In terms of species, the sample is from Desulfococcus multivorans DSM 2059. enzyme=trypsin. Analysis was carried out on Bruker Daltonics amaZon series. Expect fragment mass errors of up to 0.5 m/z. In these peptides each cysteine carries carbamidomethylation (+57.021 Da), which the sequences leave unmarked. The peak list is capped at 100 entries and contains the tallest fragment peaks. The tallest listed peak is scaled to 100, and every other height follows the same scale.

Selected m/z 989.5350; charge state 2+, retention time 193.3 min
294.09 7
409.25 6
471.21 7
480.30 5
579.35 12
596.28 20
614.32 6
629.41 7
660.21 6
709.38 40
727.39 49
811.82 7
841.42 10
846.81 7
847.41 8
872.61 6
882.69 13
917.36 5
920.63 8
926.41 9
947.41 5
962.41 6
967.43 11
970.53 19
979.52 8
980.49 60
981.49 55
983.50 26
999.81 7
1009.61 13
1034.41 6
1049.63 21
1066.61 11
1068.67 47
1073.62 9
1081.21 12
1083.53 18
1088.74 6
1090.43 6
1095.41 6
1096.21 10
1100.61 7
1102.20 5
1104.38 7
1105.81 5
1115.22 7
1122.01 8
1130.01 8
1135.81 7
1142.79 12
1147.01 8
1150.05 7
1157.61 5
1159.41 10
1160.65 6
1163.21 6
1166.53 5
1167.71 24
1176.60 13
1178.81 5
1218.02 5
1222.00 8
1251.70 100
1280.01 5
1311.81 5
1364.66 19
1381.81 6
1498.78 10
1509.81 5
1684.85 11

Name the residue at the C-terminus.
K, lysine.

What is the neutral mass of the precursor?
Multiplying (m/z − 1.00728) by 2 gives a neutral mass of 1977.055 Da.

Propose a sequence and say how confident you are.
TIAAAGEIPALEDFVADFK (confident)

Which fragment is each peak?
y(2): 294.09
y(3): 409.25
y(4): 480.30
y(5): 579.35
b(7)-H2O: 596.28
b(7): 614.32
b(8)-H2O: 709.38
b(8): 727.39
y(7): 841.42
y(16)²⁺: 847.41
y(17)²⁺: 882.69
y(8): 970.53
p-H2O²⁺: 980.49
y(9)-NH3: 1066.61
y(9): 1083.53
y(11): 1251.70
y(12): 1364.66
b(14)-H2O: 1381.81
b(15): 1498.78
b(17): 1684.85

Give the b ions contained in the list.
b7, b8, b15 and b17.

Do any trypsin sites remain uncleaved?
Count: 0.